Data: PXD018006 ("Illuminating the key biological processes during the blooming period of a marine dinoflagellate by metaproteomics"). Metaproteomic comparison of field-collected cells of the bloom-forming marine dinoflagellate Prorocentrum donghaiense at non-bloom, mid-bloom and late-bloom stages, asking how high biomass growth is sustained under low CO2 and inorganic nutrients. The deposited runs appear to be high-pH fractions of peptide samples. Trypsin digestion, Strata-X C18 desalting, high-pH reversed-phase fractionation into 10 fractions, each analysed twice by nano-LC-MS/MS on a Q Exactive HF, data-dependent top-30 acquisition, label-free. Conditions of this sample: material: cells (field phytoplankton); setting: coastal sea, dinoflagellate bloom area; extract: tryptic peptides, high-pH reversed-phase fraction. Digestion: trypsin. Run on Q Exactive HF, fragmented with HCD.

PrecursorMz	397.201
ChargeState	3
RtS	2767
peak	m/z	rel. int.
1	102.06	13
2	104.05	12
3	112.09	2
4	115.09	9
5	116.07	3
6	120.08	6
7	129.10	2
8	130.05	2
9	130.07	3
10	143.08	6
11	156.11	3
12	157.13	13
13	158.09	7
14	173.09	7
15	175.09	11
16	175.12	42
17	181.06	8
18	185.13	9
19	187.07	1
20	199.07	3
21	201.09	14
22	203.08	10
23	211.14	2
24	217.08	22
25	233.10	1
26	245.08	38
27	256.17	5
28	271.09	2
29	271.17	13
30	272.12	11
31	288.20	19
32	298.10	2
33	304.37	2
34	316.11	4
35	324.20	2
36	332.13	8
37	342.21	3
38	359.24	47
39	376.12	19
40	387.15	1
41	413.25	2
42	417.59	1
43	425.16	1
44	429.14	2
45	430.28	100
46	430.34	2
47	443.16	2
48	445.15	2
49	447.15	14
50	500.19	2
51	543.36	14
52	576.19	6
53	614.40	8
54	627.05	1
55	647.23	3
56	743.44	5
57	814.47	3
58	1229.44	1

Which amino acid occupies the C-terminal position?
Arginine (R).

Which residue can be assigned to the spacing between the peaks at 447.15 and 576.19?
They sit 129.04 apart, and that matches glutamate (E) (residue mass 129.04).

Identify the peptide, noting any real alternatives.
* DEMAEALAALR - 0.99

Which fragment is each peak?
{"430.28": "y4", "359.24": "y3", "175.12": "y1", "245.08": "b2", "217.08": "a2", "376.12": "b3", "288.20": "y2", "543.36": "y5", "201.09": "internal-AE", "447.15": "b4", "271.17": "y2-NH3", "102.06": "imm(E)", "157.13": "internal-AL-CO", "104.05": "imm(M)", "175.09": "internal-MA-CO", "272.12": "internal-AEA", "203.08": "internal-MA", "115.09": "internal-AA-CO", "185.13": "internal-AL", "614.40": "y6", "332.13": "internal-EMA", "158.09": "y1-NH3", "173.09": "internal-AE-CO", "143.08": "internal-AA", "576.19": "b5", "743.44": "y7", "256.17": "internal-ALA", "814.47": "y8", "342.21": "y3-NH3", "647.23": "b6", "413.25": "y4-NH3", "429.14": "b4-H2O", "112.09": "imm(R-NH3)"}

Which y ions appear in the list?
y1, y2, y3, y4, y5, y6, y7 and y8.

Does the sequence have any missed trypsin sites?
None were missed.